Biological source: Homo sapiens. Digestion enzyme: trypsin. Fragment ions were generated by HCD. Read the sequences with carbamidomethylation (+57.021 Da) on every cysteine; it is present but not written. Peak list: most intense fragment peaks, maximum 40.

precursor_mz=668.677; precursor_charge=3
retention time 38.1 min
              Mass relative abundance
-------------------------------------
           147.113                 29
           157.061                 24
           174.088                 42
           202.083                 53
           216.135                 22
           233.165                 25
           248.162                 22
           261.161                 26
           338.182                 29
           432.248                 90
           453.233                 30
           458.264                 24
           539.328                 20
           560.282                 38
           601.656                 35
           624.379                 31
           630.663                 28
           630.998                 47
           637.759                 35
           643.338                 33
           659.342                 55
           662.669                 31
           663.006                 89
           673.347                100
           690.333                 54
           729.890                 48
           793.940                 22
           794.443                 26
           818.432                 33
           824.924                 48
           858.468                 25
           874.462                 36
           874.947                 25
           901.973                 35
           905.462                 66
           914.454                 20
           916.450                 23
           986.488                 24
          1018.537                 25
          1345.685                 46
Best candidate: NSSEKLPTELSKEEPSTK (99%)
Modified residues: none; Share of listed intensity explained: 73%; Protein: Coilin (COIL, P38432); Taxon: Homo sapiens; Precursor neutral mass: 2003.009 Da; Stretches of unproven order: P7-E9, P15-S16
Fragment matches: {"147.113": "y1", "174.088": "a2", "202.083": "b2", "216.135": "int. SK", "248.162": "y2", "432.248": "y4", "453.233": "y8 2+", "458.264": "int. SEKL", "601.656": "y16 3+", "630.663": "y17 3+", "630.998": "y17 3+ 13C", "659.342": "b6", "662.669": "parent-H2O 3+", "663.006": "parent-NH3 3+", "673.347": "y12 2+", "690.333": "y6", "729.890": "y13 2+", "793.940": "y14 2+", "794.443": "y14 2+ 13C", "818.432": "y7", "858.468": "y15 2+", "901.973": "y16 2+", "905.462": "y8", "986.488": "b9", "1018.537": "y9", "1345.685": "y12"}